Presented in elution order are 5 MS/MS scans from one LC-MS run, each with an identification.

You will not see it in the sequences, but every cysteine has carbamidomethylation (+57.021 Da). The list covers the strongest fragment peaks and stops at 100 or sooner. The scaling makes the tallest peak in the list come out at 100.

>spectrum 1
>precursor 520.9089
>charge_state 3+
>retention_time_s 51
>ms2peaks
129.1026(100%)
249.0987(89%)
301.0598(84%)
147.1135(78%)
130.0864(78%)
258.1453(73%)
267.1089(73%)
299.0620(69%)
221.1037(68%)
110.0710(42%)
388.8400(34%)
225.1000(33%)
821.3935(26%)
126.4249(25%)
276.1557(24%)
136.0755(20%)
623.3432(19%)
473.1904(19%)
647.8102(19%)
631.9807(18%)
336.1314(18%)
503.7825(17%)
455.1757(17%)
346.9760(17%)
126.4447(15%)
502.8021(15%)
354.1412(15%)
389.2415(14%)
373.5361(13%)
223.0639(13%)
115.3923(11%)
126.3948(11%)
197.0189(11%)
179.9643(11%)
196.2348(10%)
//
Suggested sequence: EHSHGKDM(ox)AYIEK
Reliability: 0.99
PTMs: oxidation on M8
Elemental formula: C66H101N19O23S
Calculated mass: 1559.7038 Da
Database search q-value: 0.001
Peak labels: 129.1026 y1-H2O | 249.0987 b2-H2O | 147.1135 y1 | 130.0864 y1-NH3 | 258.1453 y2-H2O | 267.1089 b2 | 110.0710 imm H | 225.1000 int HS | 276.1557 y2 | 136.0755 imm Y | 623.3432 y5 | 473.1904 b4-H2O | 647.8102 y11^2+ | 336.1314 b3-H2O | 354.1412 b3 | 389.2415 y3

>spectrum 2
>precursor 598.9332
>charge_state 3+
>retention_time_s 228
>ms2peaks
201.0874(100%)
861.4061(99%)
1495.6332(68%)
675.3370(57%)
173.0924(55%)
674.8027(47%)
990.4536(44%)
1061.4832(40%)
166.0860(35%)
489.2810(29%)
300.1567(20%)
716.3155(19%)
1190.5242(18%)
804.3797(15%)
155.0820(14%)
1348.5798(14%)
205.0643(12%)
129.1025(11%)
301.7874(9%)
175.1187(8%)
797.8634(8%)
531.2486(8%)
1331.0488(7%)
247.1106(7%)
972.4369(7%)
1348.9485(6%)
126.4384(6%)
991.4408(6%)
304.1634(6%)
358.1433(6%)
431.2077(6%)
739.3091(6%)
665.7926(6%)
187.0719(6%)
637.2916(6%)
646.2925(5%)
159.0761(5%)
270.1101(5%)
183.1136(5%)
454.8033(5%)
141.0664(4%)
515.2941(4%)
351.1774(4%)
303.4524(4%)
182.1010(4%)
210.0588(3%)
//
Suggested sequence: AEVM(ox)GTEAEGEGEGKER
Reliability: 0.99
PTMs: oxidation on M4
Elemental formula: C70H115N21O32S
Calculated mass: 1793.7738 Da
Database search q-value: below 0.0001
Peak labels: 201.0874 b2 | 861.4061 y8 | 1495.6332 y14 | 675.3370 y6 | 173.0924 a2 | 674.8027 y13^2+ | 990.4536 y9 | 1061.4832 y10 | 489.2810 y4 | 300.1567 b3 | 1190.5242 y11 | 804.3797 y7 | 1348.5798 y13 | 205.0643 int M(ox)G | 175.1187 y1 | 797.8634 y15^2+ | 531.2486 y10^2+ | 247.1106 int VM(ox) | 972.4369 y9-H2O | 304.1634 y2 | 431.2077 y8^2+ | 739.3091 y14-H2O^2+ | 665.7926 y13-H2O^2+ | 187.0719 int EG | 637.2916 y12-H2O^2+ | 646.2925 y12^2+ | 159.0761 int GT | 141.0664 int GT-H2O

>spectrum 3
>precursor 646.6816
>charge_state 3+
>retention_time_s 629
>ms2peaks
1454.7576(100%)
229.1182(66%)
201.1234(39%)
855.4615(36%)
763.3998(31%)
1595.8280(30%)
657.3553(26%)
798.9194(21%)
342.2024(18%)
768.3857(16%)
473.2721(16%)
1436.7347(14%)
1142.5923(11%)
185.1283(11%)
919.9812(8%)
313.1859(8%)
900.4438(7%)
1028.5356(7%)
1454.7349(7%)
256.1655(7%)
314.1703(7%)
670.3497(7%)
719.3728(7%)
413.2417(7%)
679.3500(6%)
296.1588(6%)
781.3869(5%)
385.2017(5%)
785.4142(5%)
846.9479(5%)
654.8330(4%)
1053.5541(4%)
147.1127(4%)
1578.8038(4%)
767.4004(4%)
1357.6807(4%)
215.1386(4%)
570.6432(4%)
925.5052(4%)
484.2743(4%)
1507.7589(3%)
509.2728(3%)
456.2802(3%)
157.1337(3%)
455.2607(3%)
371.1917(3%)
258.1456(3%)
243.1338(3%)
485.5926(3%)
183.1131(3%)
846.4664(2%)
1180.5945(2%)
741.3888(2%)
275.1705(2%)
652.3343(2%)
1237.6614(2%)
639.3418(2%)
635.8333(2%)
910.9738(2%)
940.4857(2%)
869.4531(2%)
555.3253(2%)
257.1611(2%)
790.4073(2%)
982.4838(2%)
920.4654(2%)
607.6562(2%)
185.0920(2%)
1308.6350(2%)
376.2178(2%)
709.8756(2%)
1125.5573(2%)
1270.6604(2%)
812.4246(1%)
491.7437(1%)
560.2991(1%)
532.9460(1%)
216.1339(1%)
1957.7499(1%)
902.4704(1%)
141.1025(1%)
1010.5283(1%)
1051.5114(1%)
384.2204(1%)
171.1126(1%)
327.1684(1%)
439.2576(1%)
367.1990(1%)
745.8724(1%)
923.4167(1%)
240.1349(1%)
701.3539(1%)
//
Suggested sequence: VELAAPSKNKDQPSPTQK
Reliability: 0.99
PTMs: none
Elemental formula: C83H140N24O29
Calculated mass: 1937.0218 Da
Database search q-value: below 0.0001
Peak labels: 1454.7576 y13 | 229.1182 b2 | 201.1234 a2 | 855.4615 y16^2+ | 763.3998 y14^2+ | 657.3553 y6 | 798.9194 y15^2+ | 342.2024 b3 | 768.3857 y7-NH3 | 473.2721 y4 | 1436.7347 y13-H2O | 185.1283 int LA | 919.9812 y17^2+ | 313.1859 int PSK | 900.4438 y8 | 1028.5356 y9 | 256.1655 int LAA | 314.1703 int ELA | 670.3497 y12-H2O^2+ | 719.3728 y13-NH3^2+ | 413.2417 b4 | 679.3500 y12^2+ | 296.1588 int ELA-H2O | 785.4142 y7 | 846.9479 y16-NH3^2+ | 147.1127 y1 | 1578.8038 y15-H2O | 767.4004 y7-H2O | 215.1386 int EL-CO | 570.6432 y16^3+ | 484.2743 b5 | 456.2802 a5 | 157.1337 int LA-CO | 455.2607 y4-H2O | 258.1456 y2-NH3 | 243.1338 int EL | 846.4664 y16-H2O^2+ | 275.1705 y2 | 639.3418 y6-H2O | 635.8333 y11^2+ | 910.9738 y17-H2O^2+ | 555.3253 int PSKNK | 257.1611 y2-H2O | 790.4073 y15-NH3^2+ | 185.0920 int PS | 376.2178 y3 | 1125.5573 y10-NH3 | 1270.6604 y11 | 560.2991 y5 | 532.9460 y15^3+ | 216.1339 int SK | 1010.5283 y9-H2O | 384.2204 int APSK | 327.1684 int PTQ | 240.1349 int AAP

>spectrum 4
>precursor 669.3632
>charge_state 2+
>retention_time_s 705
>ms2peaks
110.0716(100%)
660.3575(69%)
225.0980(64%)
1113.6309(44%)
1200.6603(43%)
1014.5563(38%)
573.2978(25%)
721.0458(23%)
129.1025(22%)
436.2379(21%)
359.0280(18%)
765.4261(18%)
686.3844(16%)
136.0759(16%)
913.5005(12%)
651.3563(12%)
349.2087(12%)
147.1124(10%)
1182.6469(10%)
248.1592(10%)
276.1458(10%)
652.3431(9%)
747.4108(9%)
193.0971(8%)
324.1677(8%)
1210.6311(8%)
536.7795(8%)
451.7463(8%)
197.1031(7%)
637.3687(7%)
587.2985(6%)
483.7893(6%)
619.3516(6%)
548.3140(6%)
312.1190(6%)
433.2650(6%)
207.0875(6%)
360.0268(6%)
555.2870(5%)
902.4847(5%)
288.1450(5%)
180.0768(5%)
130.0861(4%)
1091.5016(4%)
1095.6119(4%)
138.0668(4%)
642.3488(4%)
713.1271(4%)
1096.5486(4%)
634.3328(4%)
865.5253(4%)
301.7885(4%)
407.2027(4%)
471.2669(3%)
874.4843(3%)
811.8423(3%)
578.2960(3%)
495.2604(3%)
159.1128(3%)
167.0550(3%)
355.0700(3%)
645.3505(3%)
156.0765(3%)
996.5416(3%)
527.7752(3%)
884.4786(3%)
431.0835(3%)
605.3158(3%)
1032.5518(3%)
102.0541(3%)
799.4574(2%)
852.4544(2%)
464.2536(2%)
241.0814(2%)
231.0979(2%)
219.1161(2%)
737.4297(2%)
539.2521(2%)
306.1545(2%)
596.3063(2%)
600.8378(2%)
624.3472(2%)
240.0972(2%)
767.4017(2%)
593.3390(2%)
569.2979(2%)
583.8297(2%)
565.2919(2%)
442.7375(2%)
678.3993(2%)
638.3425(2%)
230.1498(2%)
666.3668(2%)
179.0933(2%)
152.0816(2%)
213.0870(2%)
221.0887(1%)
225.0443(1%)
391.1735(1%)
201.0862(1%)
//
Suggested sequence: HSVTNLLHSTTK
Reliability: 0.99
PTMs: none
Elemental formula: C57H96N18O19
Calculated mass: 1336.7099 Da
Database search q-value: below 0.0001
Peak labels: 110.0716 imm H | 660.3575 parent-H2O^2+ | 225.0980 b2 | 1113.6309 y10 | 1200.6603 y11 | 1014.5563 y9 | 573.2978 y5 | 129.1025 y1-H2O | 436.2379 y4 | 765.4261 b7 | 686.3844 y6 | 913.5005 y8 | 349.2087 y3 | 147.1124 y1 | 1182.6469 y11-H2O | 248.1592 y2 | 652.3431 b6 | 747.4108 b7-H2O | 324.1677 b3 | 536.7795 b10-H2O^2+ | 451.7463 b8^2+ | 197.1031 a2 | 587.2985 b11-H2O^2+ | 548.3140 y10-H2O^2+ | 207.0875 b2-H2O | 555.2870 y5-H2O | 902.4847 b8 | 130.0861 y1-NH3 | 1095.6119 y10-H2O | 634.3328 b6-H2O | 407.2027 b4-H2O | 874.4843 a8 | 495.2604 b9^2+ | 996.5416 y9-H2O | 884.4786 b8-H2O | 799.4574 y7 | 737.4297 a7 | 539.2521 b5 | 306.1545 b3-H2O | 596.3063 b11^2+ | 600.8378 y11^2+ | 624.3472 a6 | 442.7375 b8-H2O^2+ | 230.1498 y2-H2O

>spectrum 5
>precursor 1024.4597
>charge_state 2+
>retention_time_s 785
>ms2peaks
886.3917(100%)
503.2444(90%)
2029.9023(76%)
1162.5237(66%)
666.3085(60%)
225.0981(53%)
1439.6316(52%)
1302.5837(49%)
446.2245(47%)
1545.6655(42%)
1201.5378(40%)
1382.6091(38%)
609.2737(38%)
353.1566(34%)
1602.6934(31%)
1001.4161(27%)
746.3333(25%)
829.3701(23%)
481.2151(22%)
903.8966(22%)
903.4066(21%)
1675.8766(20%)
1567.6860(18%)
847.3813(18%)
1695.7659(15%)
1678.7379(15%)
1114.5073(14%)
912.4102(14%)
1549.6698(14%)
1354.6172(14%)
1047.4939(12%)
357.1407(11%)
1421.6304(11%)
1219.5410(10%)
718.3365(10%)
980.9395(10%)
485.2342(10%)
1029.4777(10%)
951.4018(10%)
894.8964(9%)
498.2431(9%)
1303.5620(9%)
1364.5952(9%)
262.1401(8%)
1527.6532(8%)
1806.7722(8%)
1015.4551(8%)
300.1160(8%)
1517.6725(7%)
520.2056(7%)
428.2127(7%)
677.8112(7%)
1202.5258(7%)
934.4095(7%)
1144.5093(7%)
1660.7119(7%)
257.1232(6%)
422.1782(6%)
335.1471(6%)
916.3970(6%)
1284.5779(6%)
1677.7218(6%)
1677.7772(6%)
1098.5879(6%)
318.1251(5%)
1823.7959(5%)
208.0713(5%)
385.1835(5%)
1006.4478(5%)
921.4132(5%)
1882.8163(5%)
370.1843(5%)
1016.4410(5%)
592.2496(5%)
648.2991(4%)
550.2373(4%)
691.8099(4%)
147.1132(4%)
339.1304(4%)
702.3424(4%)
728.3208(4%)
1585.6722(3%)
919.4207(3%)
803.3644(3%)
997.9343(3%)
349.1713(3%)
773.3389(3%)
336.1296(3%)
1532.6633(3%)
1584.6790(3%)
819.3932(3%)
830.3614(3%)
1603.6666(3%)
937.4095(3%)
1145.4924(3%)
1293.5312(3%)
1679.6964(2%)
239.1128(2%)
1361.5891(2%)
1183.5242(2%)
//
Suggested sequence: SHQQQHTSLDGYYGPSDK
Reliability: 0.99
PTMs: none
Elemental formula: C87H126N26O32
Calculated mass: 2046.9031 Da
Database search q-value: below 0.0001
Peak labels: 886.3917 y8 | 503.2444 y5 | 1162.5237 b10 | 666.3085 y6 | 225.0981 b2 | 1439.6316 y13 | 1302.5837 y12 | 446.2245 y4 | 1545.6655 b13 | 1201.5378 y11 | 1382.6091 b12 | 609.2737 b5 | 353.1566 b3 | 1602.6934 b14 | 1001.4161 y9 | 746.3333 b6 | 829.3701 y7 | 481.2151 b4 | 903.8966 y16-NH3^2+ | 903.4066 y16-H2O^2+ | 1567.6860 y14 | 847.3813 b7 | 1695.7659 y15 | 1678.7379 y15-NH3 | 1114.5073 y10 | 912.4102 y16^2+ | 1354.6172 a12 | 1047.4939 b9 | 357.1407 int GPSD | 1421.6304 y13-H2O | 1219.5410 b11 | 718.3365 a6 | 980.9395 y17^2+ | 485.2342 y5-H2O | 1029.4777 b9-H2O | 951.4018 b17^2+ | 1364.5952 b12-H2O | 262.1401 y2 | 1527.6532 b13-H2O | 1806.7722 y16-NH3 | 1015.4551 parent-H2O^2+ | 300.1160 int PSD | 1517.6725 a13 | 428.2127 y4-H2O | 1202.5258 b11-NH3 | 934.4095 b8 | 1144.5093 b10-H2O | 257.1232 int QQ | 335.1471 b3-H2O | 916.3970 b8-H2O | 1284.5779 y12-H2O | 1823.7959 y16 | 385.1835 int QQQ | 592.2496 b5-NH3 | 648.2991 y6-H2O | 691.8099 b12^2+ | 147.1132 y1 | 728.3208 b6-H2O | 1585.6722 b14-NH3 | 349.1713 y3 | 773.3389 b13^2+ | 336.1296 b3-NH3 | 1584.6790 b14-H2O | 830.3614 b7-NH3 | 1145.4924 b10-NH3 | 239.1128 int HT | 1183.5242 y11-H2O

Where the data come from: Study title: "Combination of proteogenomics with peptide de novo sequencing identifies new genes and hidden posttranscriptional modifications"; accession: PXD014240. This sample is of Sordaria macrospora origin. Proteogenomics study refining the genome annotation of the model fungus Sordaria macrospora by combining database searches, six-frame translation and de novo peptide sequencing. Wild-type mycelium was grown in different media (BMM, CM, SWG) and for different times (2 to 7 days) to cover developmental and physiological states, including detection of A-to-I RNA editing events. Recorded for this sample: strain: R19027 (wild type); genotype: wild type; genome: PRJNA391581; material: mycelium; time: 7 days; medium: BMM liquid medium; method: trypsin digestion, pH 8. Cleavage enzyme: trypsin.